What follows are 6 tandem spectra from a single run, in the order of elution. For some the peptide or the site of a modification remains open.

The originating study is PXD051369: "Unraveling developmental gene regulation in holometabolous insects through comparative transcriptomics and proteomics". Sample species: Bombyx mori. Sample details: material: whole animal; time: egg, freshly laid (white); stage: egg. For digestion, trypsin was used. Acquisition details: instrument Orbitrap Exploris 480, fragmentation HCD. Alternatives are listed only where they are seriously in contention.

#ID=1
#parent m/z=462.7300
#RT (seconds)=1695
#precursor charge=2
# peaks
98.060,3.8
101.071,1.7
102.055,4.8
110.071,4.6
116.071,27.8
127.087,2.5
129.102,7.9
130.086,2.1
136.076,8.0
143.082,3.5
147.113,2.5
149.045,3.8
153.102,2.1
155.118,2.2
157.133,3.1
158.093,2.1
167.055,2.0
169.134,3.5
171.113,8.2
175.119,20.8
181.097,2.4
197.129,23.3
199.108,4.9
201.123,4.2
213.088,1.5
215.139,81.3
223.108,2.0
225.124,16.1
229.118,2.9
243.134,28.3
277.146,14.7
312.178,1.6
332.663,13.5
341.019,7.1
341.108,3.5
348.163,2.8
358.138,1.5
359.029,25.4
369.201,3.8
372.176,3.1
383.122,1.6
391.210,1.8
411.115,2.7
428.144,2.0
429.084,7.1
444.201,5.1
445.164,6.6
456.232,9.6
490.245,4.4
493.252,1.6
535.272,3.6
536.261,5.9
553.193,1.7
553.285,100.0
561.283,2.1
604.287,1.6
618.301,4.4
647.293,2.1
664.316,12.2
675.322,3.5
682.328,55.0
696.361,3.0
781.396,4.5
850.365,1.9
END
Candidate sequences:
#1 [+42.0106]-TVEPSGHR, probability 0.85
Elemental formula: C38H61N13O14
Matched intensity: 69%
Ion assignments: 102.055 (E immonium), 110.071 (H immonium), 116.071 (a1), 158.093 (y1-NH3), 175.119 (y1), 201.123 (int VE-CO), 215.139 (a2), 225.124 (b2-H2O), 229.118 (int VE), 243.134 (b2), 277.146 (y5++), 312.178 (y2), 332.663 (y6-H2O++), 369.201 (y3), 372.176 (b3), 456.232 (y4), 535.272 (y5-H2O), 536.261 (y5-NH3), 553.285 (y5), 664.316 (y6-H2O), 682.328 (y6), 781.396 (y7)

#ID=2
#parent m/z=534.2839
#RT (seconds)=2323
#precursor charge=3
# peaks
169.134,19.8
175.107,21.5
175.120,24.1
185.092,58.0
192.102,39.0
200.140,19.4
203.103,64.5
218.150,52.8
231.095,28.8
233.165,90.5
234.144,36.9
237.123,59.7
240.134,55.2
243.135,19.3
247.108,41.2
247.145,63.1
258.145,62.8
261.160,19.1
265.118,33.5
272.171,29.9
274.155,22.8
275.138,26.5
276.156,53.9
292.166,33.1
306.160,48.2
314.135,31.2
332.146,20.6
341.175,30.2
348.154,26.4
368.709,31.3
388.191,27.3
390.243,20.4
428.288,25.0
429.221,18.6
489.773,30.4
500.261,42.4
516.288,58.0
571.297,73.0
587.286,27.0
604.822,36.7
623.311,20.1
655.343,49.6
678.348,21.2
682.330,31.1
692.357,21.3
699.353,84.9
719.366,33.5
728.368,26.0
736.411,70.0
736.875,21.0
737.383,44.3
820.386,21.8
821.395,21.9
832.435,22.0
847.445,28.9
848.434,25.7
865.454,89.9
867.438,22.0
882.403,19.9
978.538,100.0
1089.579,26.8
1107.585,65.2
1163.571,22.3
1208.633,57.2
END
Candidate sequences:
#1 KYTTELENH[+57.0215]PLAK, probability 0.75
Ion assignments: 200.140 (y2-H2O), 218.150 (y2), 274.155 (b2-H2O), 275.138 (b2-NH3), 292.166 (b2), 314.135 (int TTE-H2O), 332.146 (int TTE), 368.709 (y6++), 428.288 (y4), 489.773 (y8++), 587.286 (b9++), 604.822 (y10++), 623.311 (b5), 655.343 (y11++), 692.357 (b11++), 719.366 (b6-NH3), 728.368 (y12-NH3++), 736.411 (y6), 736.875 (y12++), 847.445 (y7-H2O), 848.434 (y7-NH3), 865.454 (y7), 978.538 (y8), 1089.579 (y9-H2O), 1107.585 (y9), 1208.633 (y10)

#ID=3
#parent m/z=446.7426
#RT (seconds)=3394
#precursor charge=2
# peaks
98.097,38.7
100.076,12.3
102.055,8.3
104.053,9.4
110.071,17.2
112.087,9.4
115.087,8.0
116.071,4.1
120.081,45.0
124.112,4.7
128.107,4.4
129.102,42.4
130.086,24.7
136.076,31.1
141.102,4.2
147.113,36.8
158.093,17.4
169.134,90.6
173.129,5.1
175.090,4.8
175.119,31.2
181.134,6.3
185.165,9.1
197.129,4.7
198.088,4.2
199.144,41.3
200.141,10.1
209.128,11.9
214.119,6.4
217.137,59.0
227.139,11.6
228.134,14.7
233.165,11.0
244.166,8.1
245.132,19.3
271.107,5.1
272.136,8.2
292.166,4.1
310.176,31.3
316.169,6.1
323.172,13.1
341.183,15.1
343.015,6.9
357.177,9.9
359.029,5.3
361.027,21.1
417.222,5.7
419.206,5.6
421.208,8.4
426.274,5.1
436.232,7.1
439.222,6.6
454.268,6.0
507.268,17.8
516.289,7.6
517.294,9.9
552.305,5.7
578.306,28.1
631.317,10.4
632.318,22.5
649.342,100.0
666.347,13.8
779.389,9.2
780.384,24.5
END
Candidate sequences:
#1 [+26.0157]-VTNLEYK, probability 0.90
Matched intensity: 34%
Ion assignments: 98.097 (a1), 102.055 (E immonium), 129.102 (y1-H2O), 130.086 (y1-NH3), 136.076 (Y immonium), 147.113 (y1), 199.144 (a2), 209.128 (b2-H2O), 227.139 (b2), 292.166 (y2-H2O), 310.176 (y2), 323.172 (b3-H2O), 341.183 (b3), 357.177 (int NLE), 421.208 (y3-H2O), 426.274 (a4), 439.222 (y3), 454.268 (b4), 552.305 (y4), 666.347 (y5)

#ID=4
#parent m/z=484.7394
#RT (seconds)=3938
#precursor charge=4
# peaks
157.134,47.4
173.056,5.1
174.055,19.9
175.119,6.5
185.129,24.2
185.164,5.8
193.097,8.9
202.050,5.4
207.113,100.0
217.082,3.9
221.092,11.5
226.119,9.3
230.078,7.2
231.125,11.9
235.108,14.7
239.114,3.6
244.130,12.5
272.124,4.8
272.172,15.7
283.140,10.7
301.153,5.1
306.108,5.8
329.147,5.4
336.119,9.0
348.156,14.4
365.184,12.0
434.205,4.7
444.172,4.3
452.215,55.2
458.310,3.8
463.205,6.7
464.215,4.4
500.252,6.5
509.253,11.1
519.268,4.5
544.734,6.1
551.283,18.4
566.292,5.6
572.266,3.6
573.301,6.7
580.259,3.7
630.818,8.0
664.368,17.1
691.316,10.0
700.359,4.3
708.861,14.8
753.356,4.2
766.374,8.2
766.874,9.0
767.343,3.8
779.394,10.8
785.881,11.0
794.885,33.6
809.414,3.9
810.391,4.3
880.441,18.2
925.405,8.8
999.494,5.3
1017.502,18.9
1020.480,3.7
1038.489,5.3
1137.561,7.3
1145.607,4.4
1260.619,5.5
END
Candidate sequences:
#1 IAYGDGVDKHTDLVSW[+31.9898]K, probability 0.90
Elemental formula: C86H130N22O29
Matched intensity: 75%
Protein match: Low molecular mass lipoprotein PBMHP-12 (P09335)
Position in protein: 137-153
Ion assignments: 157.134 (a2), 173.056 (int GD), 185.129 (b2), 193.097 (int YG-CO), 207.113 (int AY-CO), 217.082 (int TD), 221.092 (int YG), 230.078 (int GDG), 235.108 (int AY), 239.114 (int HT), 244.130 (int DK), 272.124 (int DGV), 306.108 (int SW[+31.9898]), 329.147 (int GDGV), 336.119 (int YGD), 348.156 (y2-NH3), 365.184 (y2), 434.205 (y3-H2O), 452.215 (y3), 500.252 (y8-H2O++), 509.253 (y8++), 551.283 (y4), 573.301 (y9++), 630.818 (y10++), 664.368 (y5), 708.861 (y12++), 766.374 (y13++), 766.874 (y13++ isotope), 779.394 (y6), 785.881 (y14-H2O++), 794.885 (y14++), 880.441 (y7), 999.494 (y8-H2O), 1017.502 (y8), 1145.607 (y9), 1260.619 (y10)

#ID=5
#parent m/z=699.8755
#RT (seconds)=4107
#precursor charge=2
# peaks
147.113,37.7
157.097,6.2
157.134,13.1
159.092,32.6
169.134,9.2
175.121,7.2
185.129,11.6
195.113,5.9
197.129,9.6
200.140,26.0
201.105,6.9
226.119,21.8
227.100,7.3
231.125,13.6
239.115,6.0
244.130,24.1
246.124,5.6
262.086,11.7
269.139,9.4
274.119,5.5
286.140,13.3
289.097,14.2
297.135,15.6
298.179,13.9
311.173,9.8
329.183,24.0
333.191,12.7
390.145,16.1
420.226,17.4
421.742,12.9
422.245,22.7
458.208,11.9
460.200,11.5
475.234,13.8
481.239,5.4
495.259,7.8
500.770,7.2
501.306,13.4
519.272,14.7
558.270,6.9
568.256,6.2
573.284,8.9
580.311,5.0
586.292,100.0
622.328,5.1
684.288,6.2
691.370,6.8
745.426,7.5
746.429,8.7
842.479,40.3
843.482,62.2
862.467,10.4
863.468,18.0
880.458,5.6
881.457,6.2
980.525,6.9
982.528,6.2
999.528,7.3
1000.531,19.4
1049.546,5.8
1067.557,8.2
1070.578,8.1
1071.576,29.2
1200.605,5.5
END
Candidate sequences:
#1 GVDKHTELVSWK, probability 0.95
Elemental formula: C63H99N17O19
Matched intensity: 19%
Specificity: one end was not made by the enzyme
Ion assignments: 147.113 (y1), 157.097 (b2), 159.092 (W immonium), 244.130 (a3), 333.191 (y2), 420.226 (y3), 519.272 (b5-H2O), 862.467 (y7), 880.458 (b8), 881.457 (b8 isotope), 999.528 (y8)
Likely interfering peptide: AKEPMPPFPASVK, 2+, precursor 699.88. Ions: 200.140 (b2), 329.183 (b3), 501.306 (y5), 745.426 (y7), 842.479 (y8), 1070.578 (y10)

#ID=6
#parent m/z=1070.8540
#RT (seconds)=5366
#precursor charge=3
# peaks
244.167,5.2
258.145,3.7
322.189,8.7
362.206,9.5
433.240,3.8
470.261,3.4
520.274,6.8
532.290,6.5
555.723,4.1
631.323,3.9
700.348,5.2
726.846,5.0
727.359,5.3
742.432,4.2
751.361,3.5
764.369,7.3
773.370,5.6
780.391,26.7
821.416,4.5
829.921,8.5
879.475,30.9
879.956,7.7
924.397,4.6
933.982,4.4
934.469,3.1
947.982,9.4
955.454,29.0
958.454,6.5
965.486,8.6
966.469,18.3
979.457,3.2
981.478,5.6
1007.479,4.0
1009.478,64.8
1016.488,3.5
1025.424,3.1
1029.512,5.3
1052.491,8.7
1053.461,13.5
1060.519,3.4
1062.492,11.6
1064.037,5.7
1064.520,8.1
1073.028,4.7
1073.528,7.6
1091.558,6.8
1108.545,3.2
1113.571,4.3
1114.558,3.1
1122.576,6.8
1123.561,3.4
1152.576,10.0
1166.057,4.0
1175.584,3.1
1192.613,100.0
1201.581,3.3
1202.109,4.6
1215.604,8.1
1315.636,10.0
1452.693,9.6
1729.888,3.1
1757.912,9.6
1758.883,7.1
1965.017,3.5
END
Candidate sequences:
#1 FRVEPLHPDQ[-17.0265]DQTLVHYSVWPYSASQK, probability 0.20
#2 FRVEPLHPDQDQ[-17.0265]TLVHYSVWPYSASQK, probability 0.20
Too few site-determining ions to place the modification firmly.
Ion assignments for the leading candidate: 258.145 (y2-NH3), 362.206 (y3), 433.240 (y4), 520.274 (y5), 532.290 (b4), 726.846 (y12++), 742.432 (b6), 780.391 (y7), 821.416 (b14-H2O++), 879.475 (b7), 879.956 (b15++), 966.469 (y8), 1060.519 (y18++), 1064.520 (b18-H2O++), 1073.528 (b18++), 1091.558 (b9), 1114.558 (b19-NH3++), 1152.576 (y10), 1315.636 (y11), 1452.693 (y12), 1758.883 (b15)